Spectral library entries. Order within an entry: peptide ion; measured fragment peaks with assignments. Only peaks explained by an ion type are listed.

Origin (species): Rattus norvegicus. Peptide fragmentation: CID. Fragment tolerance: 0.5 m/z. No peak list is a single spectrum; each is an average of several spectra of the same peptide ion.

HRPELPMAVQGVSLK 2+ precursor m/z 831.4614
m/z 294.30 | y 53 | annotation b2 / m/z 347.30 | y 23 | annotation y3 / m/z 503.40 | y 26 | annotation y5 / m/z 520.40 | y 42 | annotation b4 / m/z 580.40 | y 22 | annotation b10(2+) / m/z 614.50 | y 30 | annotation y6-NH3
m/z 633.40 | y 57 | annotation b5 / m/z 730.60 | y 23 | annotation y7 or b6 / m/z 763.20 | y 38 | annotation y14(2+) / m/z 801.30 | y 33 | annotation y8 / m/z 822.70 | y 75 | annotation precursor-H2O(2+) / m/z 932.40 | y 33 | annotation y9 or b8
m/z 1029.50 | y 43 | annotation y10 / m/z 1030.70 | y 27 | annotation y10+i / m/z 1031.60 | y 67 | annotation b9 / m/z 1032.60 | y 41 | annotation b9+i / m/z 1142.60 | y 36 | annotation y11 / m/z 1159.60 | y 46 | annotation b10
m/z 1160.70 | y 31 | annotation b10+i / m/z 1315.70 | y 48 | annotation b12 / m/z 1316.60 | y 29 | annotation b12+i / m/z 1368.60 | y 100 | annotation y13 / m/z 1369.60 | y 60 | annotation y13+i
Probability correct: 99%

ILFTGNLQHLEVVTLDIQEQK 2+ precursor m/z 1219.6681
m/z 386.30 | y 13 | annotation y3-H2O / m/z 532.30 | y 15 | annotation b5 or y4 / m/z 645.40 | y 54 | annotation y5 / m/z 760.40 | y 61 | annotation y6 / m/z 761.40 | y 16 | annotation y6+i / m/z 873.30 | y 13 | annotation y7
m/z 974.60 | y 97 | annotation y8 / m/z 975.60 | y 31 | annotation y8+i / m/z 982.90 | y 18 | annotation y17(2+) / m/z 1024.60 | y 26 | annotation b9 / m/z 1025.60 | y 13 | annotation b9+i / m/z 1033.40 | y 26 | annotation y18(2+)
m/z 1073.60 | y 71 | annotation y9 / m/z 1074.50 | y 26 | annotation y9+i / m/z 1106.90 | y 39 | annotation y19(2+) / m/z 1137.60 | y 47 | annotation b10 / m/z 1138.50 | y 25 | annotation b10+i / m/z 1172.70 | y 49 | annotation y10
m/z 1173.70 | y 24 | annotation y10+i / m/z 1266.60 | y 48 | annotation b11 / m/z 1267.60 | y 21 | annotation b11+i / m/z 1301.60 | y 44 | annotation y11 / m/z 1302.70 | y 22 | annotation y11+i / m/z 1365.70 | y 61 | annotation b12
m/z 1366.70 | y 40 | annotation b12+i / m/z 1414.70 | y 35 | annotation y12 / m/z 1415.70 | y 27 | annotation y12+i / m/z 1464.70 | y 100 | annotation b13 / m/z 1465.80 | y 82 | annotation b13+i / m/z 1547.80 | y 14 | annotation b14-H2O
m/z 1551.60 | y 63 | annotation y13 / m/z 1552.70 | y 38 | annotation y13+i / m/z 1660.90 | y 22 | annotation b15-H2O / m/z 1661.80 | y 26 | annotation b15-NH3 or y14-H2O / m/z 1678.90 | y 45 | annotation b15 / m/z 1793.80 | y 56 | annotation b16
m/z 1794.80 | y 52 | annotation b16+i
Probability correct: 99%

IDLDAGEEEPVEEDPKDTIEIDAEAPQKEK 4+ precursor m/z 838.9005
m/z 457.20 | y 2 | annotation b4 / m/z 528.30 | y 3 | annotation b5 / m/z 604.80 | y 9 | annotation y16(3+) / m/z 700.40 | y 2 | annotation y6 / m/z 714.30 | y 3 | annotation b7 / m/z 794.60 | y 20 | annotation y21(3+)
m/z 880.60 | y 27 | annotation y23(3+) / m/z 906.70 | y 21 | annotation y16(2+) / m/z 923.80 | y 18 | annotation y24(3+) / m/z 942.60 | y 100 | annotation y25(3+) / m/z 964.20 | y 3 | annotation y17(2+) / m/z 966.30 | y 49 | annotation y26(3+)
m/z 1004.70 | y 54 | annotation y27(3+) / m/z 1015.50 | y 2 | annotation y9 / m/z 1028.70 | y 2 | annotation y18(2+) / m/z 1042.50 | y 45 | annotation y28(3+) / m/z 1080.60 | y 12 | annotation y29(3+) / m/z 1191.40 | y 13 | annotation y21(2+)
Probability correct: 99%

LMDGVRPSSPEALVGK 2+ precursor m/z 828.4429
m/z 303.10 | y 8 | annotation y3 / m/z 487.40 | y 7 | annotation y5 / m/z 648.90 | y 100 | annotation y13(2+) / m/z 672.40 | y 15 | annotation b6 / m/z 677.40 | y 15 | annotation b13(2+) / m/z 706.30 | y 7 | annotation y14(2+)
m/z 713.40 | y 7 | annotation y7 / m/z 727.00 | y 9 | annotation b14(2+) / m/z 772.00 | y 5 | annotation y15(2+) / m/z 800.50 | y 4 | annotation y8 / m/z 819.60 | y 21 | annotation precursor-H2O(2+) / m/z 925.50 | y 8 | annotation b9-H2O
m/z 984.50 | y 16 | annotation y10 / m/z 1169.60 | y 23 | annotation b11 / m/z 1240.50 | y 14 | annotation b12 / m/z 1353.60 | y 31 | annotation b13 / m/z 1354.60 | y 11 | annotation b13+i / m/z 1424.70 | y 5 | annotation a14
m/z 1452.50 | y 37 | annotation b14 / m/z 1453.70 | y 15 | annotation b14+i / m/z 1509.70 | y 12 | annotation b15
Probability correct: 99%

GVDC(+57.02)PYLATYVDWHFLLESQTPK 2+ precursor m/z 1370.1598
m/z 1062.70 | y 29 | annotation y9 / m/z 1140.60 | y 25 | annotation b10 / m/z 1154.70 | y 29 | annotation y19(2+) / m/z 1199.70 | y 40 | annotation y10 / m/z 1200.70 | y 26 | annotation y10+i / m/z 1239.50 | y 26 | annotation b11
m/z 1354.60 | y 100 | annotation b12 / m/z 1355.70 | y 86 | annotation b12+i / m/z 1500.80 | y 56 | annotation y12 / m/z 1501.80 | y 36 | annotation y12+i / m/z 1599.80 | y 43 | annotation y13 / m/z 1600.90 | y 41 | annotation y13+i
m/z 1762.90 | y 29 | annotation y14 / m/z 1863.90 | y 42 | annotation y15 / m/z 1865.10 | y 41 | annotation y15+i / m/z 1935.00 | y 29 | annotation y16 / m/z 1936.00 | y 29 | annotation y16+i
Probability correct: 99%